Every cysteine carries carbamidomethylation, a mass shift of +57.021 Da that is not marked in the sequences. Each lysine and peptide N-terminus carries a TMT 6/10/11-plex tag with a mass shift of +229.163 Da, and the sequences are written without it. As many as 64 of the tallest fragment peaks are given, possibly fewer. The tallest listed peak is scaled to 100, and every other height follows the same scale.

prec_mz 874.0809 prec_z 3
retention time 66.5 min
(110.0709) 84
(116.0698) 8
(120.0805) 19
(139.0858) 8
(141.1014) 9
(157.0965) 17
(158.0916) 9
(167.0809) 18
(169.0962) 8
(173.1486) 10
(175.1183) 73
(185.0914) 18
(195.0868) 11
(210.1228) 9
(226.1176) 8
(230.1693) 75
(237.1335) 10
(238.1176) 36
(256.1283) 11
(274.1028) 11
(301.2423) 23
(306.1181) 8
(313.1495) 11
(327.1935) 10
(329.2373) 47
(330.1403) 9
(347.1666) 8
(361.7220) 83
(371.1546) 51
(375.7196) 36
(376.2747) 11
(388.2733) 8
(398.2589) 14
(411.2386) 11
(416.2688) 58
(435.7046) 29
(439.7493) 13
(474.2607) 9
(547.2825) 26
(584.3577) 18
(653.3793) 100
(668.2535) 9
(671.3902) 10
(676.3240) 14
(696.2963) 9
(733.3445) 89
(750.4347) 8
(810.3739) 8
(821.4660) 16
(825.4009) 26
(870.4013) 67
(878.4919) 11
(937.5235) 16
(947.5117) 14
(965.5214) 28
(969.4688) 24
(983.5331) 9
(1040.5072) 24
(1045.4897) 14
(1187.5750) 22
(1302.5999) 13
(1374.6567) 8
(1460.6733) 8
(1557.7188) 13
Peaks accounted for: y1 = 175.1183 | y3 = 347.1666 | y5 = 547.2825 | y6 = 676.3240 | y7 = 733.3445 | y8 = 870.4013 | y8^2+ = 435.7046 | y9 = 969.4688 | y10 = 1040.5072 | y11 = 1187.5750 | y12 = 1302.5999 | y14 = 1460.6733 | y15 = 1557.7188 | b1 = 329.2373 | b2 = 416.2688 | b4 = 584.3577 | y1-NH3 = 158.0916 | y3-NH3 = 330.1403 | b2-H2O = 398.2589 | b5-H3PO4 = 653.3793 | b6-H3PO4 = 750.4347 | b7-H3PO4 = 821.4660 | b8-H3PO4 = 878.4919 | b9-H3PO4 = 965.5214 | b9-H2O = 1045.4897 | a1 = 301.2423 | a2 = 388.2733 | internal PA-CO = 141.1014 | internal SP-CO = 157.0965 | internal SP-H2O = 167.0809 | internal PA = 169.0962 | internal SP = 185.0914 | internal HG = 195.0868 | internal PAG = 226.1176 | internal VH = 237.1335 | internal SPA-H2O = 238.1176 | internal SPA = 256.1283 | internal SAD = 274.1028 | internal PAGS = 313.1495 | internal PSAD = 371.1546 | imm H = 110.0709 | imm F = 120.0805 | intact tag = 230.1693
Peptide call: VSPAS[Phospho]PAGSPSADFAVHGESLGDR (near certain, 99%)
PTMs: phosphorylation on S5; Molecular formula: C106[13C]4H172N30[15N]O41P; Calculated monoisotopic mass: 2619.2169 Da; Share of listed intensity explained: 78%; Cleavages seen: 15 of 23; From protein: Endosome-associated-trafficking regulator 1 (ENTR1, Q96C92); Residues: 239-262; Organism: Homo sapiens

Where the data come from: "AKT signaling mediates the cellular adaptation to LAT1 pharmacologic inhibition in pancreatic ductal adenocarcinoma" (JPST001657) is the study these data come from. Sample source (organism): Homo sapiens. Proteolysis: trypsin. The measurements were made on Q Exactive.